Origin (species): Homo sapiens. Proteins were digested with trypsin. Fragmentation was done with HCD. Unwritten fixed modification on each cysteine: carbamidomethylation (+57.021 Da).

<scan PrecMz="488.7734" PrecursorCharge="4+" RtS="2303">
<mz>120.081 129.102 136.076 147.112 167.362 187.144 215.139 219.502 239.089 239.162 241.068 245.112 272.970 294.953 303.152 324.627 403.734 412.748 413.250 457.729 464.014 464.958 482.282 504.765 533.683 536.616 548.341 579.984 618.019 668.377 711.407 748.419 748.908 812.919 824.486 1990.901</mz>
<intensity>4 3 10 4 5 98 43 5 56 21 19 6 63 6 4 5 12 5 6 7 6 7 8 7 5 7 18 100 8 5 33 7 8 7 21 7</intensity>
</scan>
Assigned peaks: 147.112 = y_1 | 548.341 = y_5 | 711.407 = y_6 | 824.486 = y_7 | 412.748 = y_7++ | 748.419 = y_13++ | 812.919 = y_14++ | 579.984 = y_15+++ | 215.139 = b_2 | 129.102 = y_1-H2O | 187.144 = a_2 | 136.076 = immonium Y
Sequence: TLLENKDSQVIYSSVKK (90%)
Mods: none
Molecular formula: C86H146N22O29
Calculated monoisotopic mass: 1951.0626 Da
Share of listed intensity explained: 55%
Cleavages seen: 7 of 16
Taxon: Homo sapiens